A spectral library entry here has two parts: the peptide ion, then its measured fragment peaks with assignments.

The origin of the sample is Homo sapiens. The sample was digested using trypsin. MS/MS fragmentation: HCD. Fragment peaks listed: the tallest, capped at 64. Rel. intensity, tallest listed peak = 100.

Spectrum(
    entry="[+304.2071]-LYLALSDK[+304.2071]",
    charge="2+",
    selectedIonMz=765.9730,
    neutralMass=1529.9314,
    mz_array=[110.071,120.080,136.075,175.118,179.170,230.171,232.177,233.180,248.195,249.159,277.153,304.231,305.215,323.224,345.224,348.190,388.289,390.304,405.278,408.261,418.299,433.273,436.256,451.320,493.277,536.319,546.357,553.367,564.314,566.347,580.365,581.361,603.379,653.378,663.324,666.451,667.358,693.445,694.445,695.353,737.486,738.452,837.499,850.571,878.566,950.583,965.598,1062.616,1080.624,1098.637,1113.646,1210.654,1226.731,1299.763,1301.772,1351.787,1352.785,1368.808,1369.804,1370.801,1373.811,1374.812,1375.818,1406.830],
    intensity_array=[14,13,9,7,4,35,10,16,3,4,5,4,52,3,7,6,14,41,5,4,100,16,13,72,9,12,11,19,53,23,4,83,33,55,8,15,18,4,73,57,8,19,45,5,36,23,15,4,24,5,27,3,8,4,5,3,5,11,32,37,22,26,27,4],
    annotation=["","","imm(Y)","","","","","","","int YL-CO","int YL","","intact tag","","","int YLA","","a1","","","b1","","","y1","","","","a2","","y2","","b2","","y3","","a3","","","b3","","","","y5","a5","b5","y6","b6","b7-H2O","b7","","y7","","","","","","","","","","","","",""]
)
Assignment confidence: confident, 99%

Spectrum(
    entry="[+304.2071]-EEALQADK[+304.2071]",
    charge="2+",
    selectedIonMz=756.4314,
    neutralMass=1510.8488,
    mz_array=[110.071,150.082,150.193,173.150,175.119,179.172,227.755,230.171,232.178,233.180,305.215,388.289,406.209,406.263,434.257,451.321,535.306,563.299,566.347,587.280,588.278,591.292,593.305,604.310,606.343,609.304,634.337,637.384,717.393,719.428,744.361,747.422,764.450,765.442,847.486,875.479,878.525,900.405,946.517,949.563,1043.519,1060.591,1061.542,1078.604,1079.572,1118.549,1127.576,1189.613,1191.583,1207.647,1279.687,1282.691,1321.697,1332.711,1333.705,1336.709,1337.716,1339.724,1349.728,1350.722,1351.719,1354.730,1355.731,1356.735],
    intensity_array=[4,3,4,3,9,3,4,37,10,24,41,17,3,16,53,96,14,62,34,3,4,3,3,3,21,4,97,54,4,18,3,100,13,48,14,77,31,3,32,20,3,3,65,22,11,4,4,5,3,14,6,10,3,8,12,4,7,9,20,73,88,43,45,49],
    annotation=["","","","","","","","","","","intact tag","","","a1","b1","y1","a2","b2","y2","","","","","","a3","","b3","y3","","a4","","b4","","y4","a5","b5","y5","","b6","y6","","y7-H2O","b7","y7","","","","","","","","","","","","","","","","","","","",""]
)
Assignment confidence: confident, 99%